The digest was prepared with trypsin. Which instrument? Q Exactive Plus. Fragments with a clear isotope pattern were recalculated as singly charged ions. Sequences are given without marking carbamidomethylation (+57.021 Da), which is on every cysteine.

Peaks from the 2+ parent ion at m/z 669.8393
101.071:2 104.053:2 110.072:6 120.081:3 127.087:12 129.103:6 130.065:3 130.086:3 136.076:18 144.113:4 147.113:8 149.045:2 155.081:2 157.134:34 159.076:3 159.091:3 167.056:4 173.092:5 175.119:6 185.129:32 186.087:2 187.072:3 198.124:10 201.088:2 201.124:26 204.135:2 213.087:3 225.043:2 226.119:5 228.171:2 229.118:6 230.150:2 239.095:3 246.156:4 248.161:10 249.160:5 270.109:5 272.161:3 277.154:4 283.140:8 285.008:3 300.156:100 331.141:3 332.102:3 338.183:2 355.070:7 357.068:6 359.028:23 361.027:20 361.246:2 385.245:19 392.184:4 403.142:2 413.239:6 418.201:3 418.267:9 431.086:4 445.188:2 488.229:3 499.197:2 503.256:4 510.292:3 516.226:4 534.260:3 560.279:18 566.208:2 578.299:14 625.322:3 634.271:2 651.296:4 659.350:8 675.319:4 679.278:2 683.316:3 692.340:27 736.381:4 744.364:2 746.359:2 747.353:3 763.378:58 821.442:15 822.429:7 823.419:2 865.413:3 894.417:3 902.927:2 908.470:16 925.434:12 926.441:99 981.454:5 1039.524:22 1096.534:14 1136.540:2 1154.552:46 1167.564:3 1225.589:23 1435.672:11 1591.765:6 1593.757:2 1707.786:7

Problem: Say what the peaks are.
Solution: 129.103 y1-H2O | 130.086 y1-NH3 | 136.076 imm(Y) | 147.113 y1 | 157.134 a2 | 159.076 int(AD-CO) | 185.129 b2 | 186.087 int(AN) | 187.072 int(AD) | 201.124 int(DI-CO) | 229.118 int(DI) | 230.150 y2-H2O | 248.161 y2 | 249.160 int(IY-CO) | 272.161 a3 | 277.154 int(IY) | 300.156 b3 | 331.141 int(CGI) | 332.102 int(NCG) | 361.246 y3 | 385.245 a4 | 392.184 int(DIY) | 403.142 int(ANCG) | 413.239 b4 | 418.267 y4 | 445.188 int(NCGI) | 578.299 y5 | 675.319 y6-NH3 | 692.340 y6 | 744.364 b7-NH3 | 763.378 y7 | 926.441 y8 | 1039.524 y9 | 1136.540 y10-H2O | 1154.552 y10 | 1225.589 y11

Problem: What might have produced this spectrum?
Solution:
1. IADIYANCGITK: high

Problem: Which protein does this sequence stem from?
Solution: Phosphopentomutase (deoB, A0AAW6S8W1), residues 260 to 271.

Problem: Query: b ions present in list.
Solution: b2, b3 and b4.